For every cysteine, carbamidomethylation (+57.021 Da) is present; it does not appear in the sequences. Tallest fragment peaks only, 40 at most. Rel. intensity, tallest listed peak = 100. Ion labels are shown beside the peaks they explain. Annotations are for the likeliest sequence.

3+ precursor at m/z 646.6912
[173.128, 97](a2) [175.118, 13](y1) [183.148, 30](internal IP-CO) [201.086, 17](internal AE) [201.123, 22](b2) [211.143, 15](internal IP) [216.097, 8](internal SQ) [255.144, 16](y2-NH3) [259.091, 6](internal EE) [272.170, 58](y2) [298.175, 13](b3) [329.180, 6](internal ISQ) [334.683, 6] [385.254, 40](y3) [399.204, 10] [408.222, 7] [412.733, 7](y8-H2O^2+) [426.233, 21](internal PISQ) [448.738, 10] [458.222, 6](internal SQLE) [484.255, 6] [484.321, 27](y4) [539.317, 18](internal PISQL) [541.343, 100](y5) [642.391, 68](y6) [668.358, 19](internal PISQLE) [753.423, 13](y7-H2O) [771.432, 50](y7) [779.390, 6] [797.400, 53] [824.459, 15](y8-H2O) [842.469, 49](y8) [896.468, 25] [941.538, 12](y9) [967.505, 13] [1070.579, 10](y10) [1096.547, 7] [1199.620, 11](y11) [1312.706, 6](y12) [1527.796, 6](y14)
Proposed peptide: SIPISQLEEVAETGVIPR
Certainty: 99%
Mods: none | Chemical formula: C85H144N22O29 | Error: +2.5 ppm | Backbone bonds with an ion: 15 of 17

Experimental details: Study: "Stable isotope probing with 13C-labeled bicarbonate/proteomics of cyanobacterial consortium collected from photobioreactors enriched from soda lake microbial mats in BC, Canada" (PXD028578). Sample source (organism): Phormidium sp. OSCR. Cell pellets lysed in SDT buffer with bead beating and heating; FASP tryptic digestion; nanoLC on 50 cm PepMap C18 column, 260 min gradient, Q Exactive Plus Orbitrap; 13C/12C of peptides by Calis-p. Sample details: material: cell pellet; treatment: 13C-bicarbonate (2% 13C); setting: stirred photobioreactor, 16:8 h light:dark. The peptides result from digestion with trypsin. Fragmentation by HCD.